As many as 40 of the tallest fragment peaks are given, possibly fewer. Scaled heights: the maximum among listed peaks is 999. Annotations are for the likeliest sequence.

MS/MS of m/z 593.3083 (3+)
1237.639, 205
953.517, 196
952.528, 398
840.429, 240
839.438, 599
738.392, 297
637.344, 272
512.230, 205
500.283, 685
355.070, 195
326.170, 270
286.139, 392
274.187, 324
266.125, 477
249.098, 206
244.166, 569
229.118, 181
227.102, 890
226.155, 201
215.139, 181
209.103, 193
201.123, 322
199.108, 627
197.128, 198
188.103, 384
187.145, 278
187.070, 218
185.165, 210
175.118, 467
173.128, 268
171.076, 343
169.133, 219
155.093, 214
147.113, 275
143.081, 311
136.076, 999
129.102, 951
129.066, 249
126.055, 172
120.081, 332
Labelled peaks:
m/z 175.118: y(1) +R
m/z 274.187: y(2) +V
m/z 500.283: y(4) +PE
m/z 637.344: y(5) +H
m/z 738.392: y(6) +T
m/z 839.438: y(7) +T
m/z 952.528: y(8) +I
m/z 1237.639: y(11) +GEV
m/z 188.103: a(2)
m/z 286.139: internal-EVG
m/z 326.170: internal-PEV
Sequence: NTPEVGEVITTHPEVR
Confidence: near certain
Other candidates: none
Modified residues: none; Chemical formula: C76H124N22O27; Calculated mass: 1776.9006 Da; Precursor mass error: +1.4 ppm; Bond coverage: 8 of 15; Neutral mass: 1776.903 Da; Stretches of unproven order: N1-V5, G6-V8, P13-E14

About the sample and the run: The sample: material: conidial surface peptides (trypsin shaving); medium: potato dextrose agar. Digestion was done with trypsin. Mass spectrometer used: Q Exactive HF.